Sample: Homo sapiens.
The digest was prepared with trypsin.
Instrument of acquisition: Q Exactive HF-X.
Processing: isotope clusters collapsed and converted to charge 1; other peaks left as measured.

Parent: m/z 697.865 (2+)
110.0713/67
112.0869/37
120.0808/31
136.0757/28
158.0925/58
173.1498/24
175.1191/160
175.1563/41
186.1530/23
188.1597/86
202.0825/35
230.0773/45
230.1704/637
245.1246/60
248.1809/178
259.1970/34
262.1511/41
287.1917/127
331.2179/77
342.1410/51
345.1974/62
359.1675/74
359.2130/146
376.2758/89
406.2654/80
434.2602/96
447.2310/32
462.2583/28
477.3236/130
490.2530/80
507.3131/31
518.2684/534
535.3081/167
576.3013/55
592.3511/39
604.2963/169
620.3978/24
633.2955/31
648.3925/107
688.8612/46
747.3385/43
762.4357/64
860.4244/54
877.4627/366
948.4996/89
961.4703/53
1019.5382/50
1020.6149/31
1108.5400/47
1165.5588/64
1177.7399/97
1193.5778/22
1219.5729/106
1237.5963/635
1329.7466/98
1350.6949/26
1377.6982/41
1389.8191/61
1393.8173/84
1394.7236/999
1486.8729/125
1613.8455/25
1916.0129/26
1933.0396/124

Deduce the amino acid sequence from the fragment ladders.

The 2+ precursor ion, m/z 697.865, has neutral mass 1393.715 Da.

y ladder as read from the C-terminus, with water plus a proton (19.018) as the base:
y1 175.1191: +156.1013 = R
y2 262.1511: +87.0320 = S
y4 447.2310: +185.0799 = a gap (could be A + N, or G + Q, in either order)
y5 518.2684: +71.0374 = A
y6 633.2955: +115.0271 = D
y7 747.3385: +114.0430 = N
y8 860.4244: +113.0859 = L/I
y9 961.4703: +101.0459 = T
y10 1108.5400: +147.0697 = F
Mass difference, last y ion to MH+: 286.18 = G with the terminal +229.16

b ions, from the N-terminus, starting at a proton (1.007):
b1 287.1917: +286.1844 = G with the terminal +229.16
b2 434.2602: +147.0685 = F
b3 535.3081: +101.0479 = T
b4 648.3925: +113.0844 = L/I
b5 762.4357: +114.0432 = N
b6 877.4627: +115.0270 = D
b7 948.4996: +71.0369 = A
b8 1019.5382: +71.0386 = A
MH+ - H2O - last b ion: 357.17 = a gap that this step does not resolve

Between the cleavages of b 1019.5382 and y 262.1511, by the precursor mass: 114.04 = N

The peptide (tmt)-GFTLNDAANSR is the match, with a theoretical mass of 1393.715 Da. The mass differences alone cannot distinguish L from I.

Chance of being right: 99%
Assignments: 175.1191: y1, 262.1511: y2, 447.2310: y4, 518.2684: y5, 633.2955: y6, 747.3385: y7, 860.4244: y8, 961.4703: y9, 1108.5400: y10, 287.1917: b1, 434.2602: b2, 535.3081: b3, 648.3925: b4, 762.4357: b5, 877.4627: b6, 948.4996: b7, 1019.5382: b8, 158.0925: y1-NH3, 245.1246: y2-NH3, 359.1675: y3-NH3, 259.1970: a1, 406.2654: a2, 507.3131: a3, 620.3978: a4, 688.8612: p-H2O++, 1394.7236: p, 112.0869: R-NH3 immonium, 120.0808: F immonium, 230.1704: whole tag